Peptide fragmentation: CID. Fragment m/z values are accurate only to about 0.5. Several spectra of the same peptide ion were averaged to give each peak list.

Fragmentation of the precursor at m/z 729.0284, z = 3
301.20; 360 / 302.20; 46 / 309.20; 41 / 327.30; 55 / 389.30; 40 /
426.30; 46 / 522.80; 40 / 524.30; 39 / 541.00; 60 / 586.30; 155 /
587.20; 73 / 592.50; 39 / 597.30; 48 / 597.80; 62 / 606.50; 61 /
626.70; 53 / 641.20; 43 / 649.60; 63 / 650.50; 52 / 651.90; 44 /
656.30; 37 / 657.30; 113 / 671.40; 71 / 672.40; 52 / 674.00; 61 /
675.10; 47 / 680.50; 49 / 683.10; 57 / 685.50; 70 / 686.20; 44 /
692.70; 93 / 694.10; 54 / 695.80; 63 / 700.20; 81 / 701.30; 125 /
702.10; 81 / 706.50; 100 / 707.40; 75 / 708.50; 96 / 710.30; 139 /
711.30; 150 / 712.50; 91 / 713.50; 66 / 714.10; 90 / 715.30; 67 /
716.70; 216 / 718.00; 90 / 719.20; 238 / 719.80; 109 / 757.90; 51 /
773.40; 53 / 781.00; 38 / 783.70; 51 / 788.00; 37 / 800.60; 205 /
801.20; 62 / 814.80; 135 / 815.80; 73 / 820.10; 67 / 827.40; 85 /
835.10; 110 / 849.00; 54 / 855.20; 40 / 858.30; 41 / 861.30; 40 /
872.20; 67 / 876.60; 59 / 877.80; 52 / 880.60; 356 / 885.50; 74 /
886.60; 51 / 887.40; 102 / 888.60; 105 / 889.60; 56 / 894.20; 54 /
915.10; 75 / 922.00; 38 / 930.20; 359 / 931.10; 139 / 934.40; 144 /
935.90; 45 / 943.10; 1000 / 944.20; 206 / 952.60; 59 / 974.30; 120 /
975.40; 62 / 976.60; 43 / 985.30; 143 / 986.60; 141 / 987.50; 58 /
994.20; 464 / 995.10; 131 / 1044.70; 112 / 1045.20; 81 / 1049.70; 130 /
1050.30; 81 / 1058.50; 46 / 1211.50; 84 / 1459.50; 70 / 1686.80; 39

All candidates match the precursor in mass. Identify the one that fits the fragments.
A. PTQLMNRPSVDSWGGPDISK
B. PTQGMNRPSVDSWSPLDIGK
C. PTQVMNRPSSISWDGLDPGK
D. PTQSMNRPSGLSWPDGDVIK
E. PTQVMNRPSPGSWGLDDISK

C. For the b and y ions, the match counts are 7 for A, 9 for B, 21 for C, 8 for D and 13 for E.

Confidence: confident
Fragment assignments:
m/z 301.20: y3
m/z 586.30: y6
m/z 701.30: y7
m/z 887.40: y8
m/z 974.30: y9
m/z 757.90: y14^2+
m/z 814.80: y15^2+
m/z 880.60: y16^2+
m/z 930.20: y17^2+
m/z 994.20: y18^2+
m/z 1044.70: y19^2+
m/z 426.30: b4
m/z 827.40: b7
m/z 1211.50: b11
m/z 606.50: b11^2+
m/z 800.60: b14^2+
m/z 885.50: b16^2+
m/z 943.10: b17^2+
m/z 309.20: b3-18
m/z 934.40: b17-17^2+ or b17-18^2+
m/z 985.30: y18-18^2+ or y18-17^2+
m/z 587.20: y6 13C
m/z 975.40: y9 13C